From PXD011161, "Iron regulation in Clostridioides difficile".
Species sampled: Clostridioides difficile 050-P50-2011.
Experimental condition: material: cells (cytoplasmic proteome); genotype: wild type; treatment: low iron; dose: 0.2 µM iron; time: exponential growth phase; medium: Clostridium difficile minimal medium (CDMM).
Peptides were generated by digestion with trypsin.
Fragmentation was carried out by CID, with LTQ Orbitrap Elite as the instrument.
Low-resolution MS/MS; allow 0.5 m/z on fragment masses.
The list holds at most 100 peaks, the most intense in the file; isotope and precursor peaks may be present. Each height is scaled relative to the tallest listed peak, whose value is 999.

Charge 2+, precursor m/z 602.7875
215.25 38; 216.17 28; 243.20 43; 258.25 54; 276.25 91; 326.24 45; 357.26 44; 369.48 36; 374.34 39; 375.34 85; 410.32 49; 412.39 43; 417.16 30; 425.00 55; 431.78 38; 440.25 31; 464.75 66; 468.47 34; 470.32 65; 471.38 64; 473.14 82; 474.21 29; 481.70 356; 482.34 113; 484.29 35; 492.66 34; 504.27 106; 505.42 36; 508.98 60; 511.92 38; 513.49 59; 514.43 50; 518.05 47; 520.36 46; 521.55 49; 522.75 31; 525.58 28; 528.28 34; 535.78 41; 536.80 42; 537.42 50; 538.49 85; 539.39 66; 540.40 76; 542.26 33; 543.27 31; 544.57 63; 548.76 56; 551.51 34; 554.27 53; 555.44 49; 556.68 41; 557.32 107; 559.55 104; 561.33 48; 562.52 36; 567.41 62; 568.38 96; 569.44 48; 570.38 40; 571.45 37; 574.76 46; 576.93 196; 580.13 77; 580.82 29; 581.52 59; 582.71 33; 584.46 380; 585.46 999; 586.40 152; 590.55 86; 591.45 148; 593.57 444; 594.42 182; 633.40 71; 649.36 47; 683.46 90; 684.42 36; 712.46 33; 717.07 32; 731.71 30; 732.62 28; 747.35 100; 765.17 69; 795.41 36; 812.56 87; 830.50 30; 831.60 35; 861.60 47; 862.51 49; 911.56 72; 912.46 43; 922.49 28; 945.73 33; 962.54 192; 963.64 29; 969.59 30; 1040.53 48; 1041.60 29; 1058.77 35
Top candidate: EITNNEEVEK
Confidence: 99%
Modifications: none; Calculated mass: 1203.5619 Da; Precursor error: -1.2 ppm; Cleavages seen: 7 of 9; Precursor neutral mass: 1203.560 Da; Residues whose order the peaks leave open: T3-N4, E9-K10
Identified fragments: 593.57 (precursor-H2O²⁺) | 481.70 (y8²⁺) | 962.54 (y8) | 504.27 (y4) | 747.35 (y6) | 276.25 (y2) | 683.46 (b6-H2O) | 812.56 (b7-H2O) | 538.49 (y9²⁺) | 375.34 (y3) | 911.56 (b8-H2O) | 633.40 (y5) | 258.25 (y2-H2O) | 1040.53 (b9-H2O) | 326.24 (b3-H2O) | 357.26 (y3-H2O) | 243.20 (b2) | 215.25 (a2) | 505.42 (y4 isotope) | 440.25 (b4-H2O) | 830.50 (b7) | 963.64 (y8 isotope)